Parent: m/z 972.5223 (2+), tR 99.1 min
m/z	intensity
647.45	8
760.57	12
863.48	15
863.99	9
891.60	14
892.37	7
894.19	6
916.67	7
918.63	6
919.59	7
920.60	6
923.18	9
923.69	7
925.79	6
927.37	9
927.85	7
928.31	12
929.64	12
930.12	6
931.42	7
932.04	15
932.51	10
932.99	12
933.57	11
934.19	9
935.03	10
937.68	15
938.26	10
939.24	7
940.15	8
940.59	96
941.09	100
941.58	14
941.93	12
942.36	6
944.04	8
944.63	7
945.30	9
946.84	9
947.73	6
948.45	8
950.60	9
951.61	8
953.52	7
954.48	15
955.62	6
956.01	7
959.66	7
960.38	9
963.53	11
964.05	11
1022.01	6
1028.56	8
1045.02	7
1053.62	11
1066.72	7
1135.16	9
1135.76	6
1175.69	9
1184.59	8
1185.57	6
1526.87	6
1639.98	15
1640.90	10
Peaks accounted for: y5 (916.67), y6 (1053.62), y7 (1184.59), y11 (1526.87), b4 (647.45), b5 (760.57), b6 (891.60), b7 (1028.56), b8 (1175.69), precursor-H2O^2 (963.53), y7 M+1 (1185.57)
Suggested sequence: [+304.2054]-LTGAIMHFGNM[+15.9949]K[+304.2054] (confidence 0.75) / [+304.2054]-LTGAIMHYGNMK[+304.2054] (confidence 0.15)
More than one sequence is compatible with the scan.

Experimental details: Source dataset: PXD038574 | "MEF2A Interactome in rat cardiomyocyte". The analysed material came from Rattus norvegicus. Sample conditions: strain: Sprague Dawley; material: primary neonatal cardiomyocytes; treatment: anti-Flag immunoprecipitation; medium: DMEM/F12 with 10% fetal bovine serum; mixed conditions: 3 Flag-MEF2A transfected and 3 non-transfected control IPs. The digestion used trypsin. Acquisition details: instrument Orbitrap Fusion, fragmentation CID. Low-resolution MS/MS; allow 0.5 m/z on fragment masses.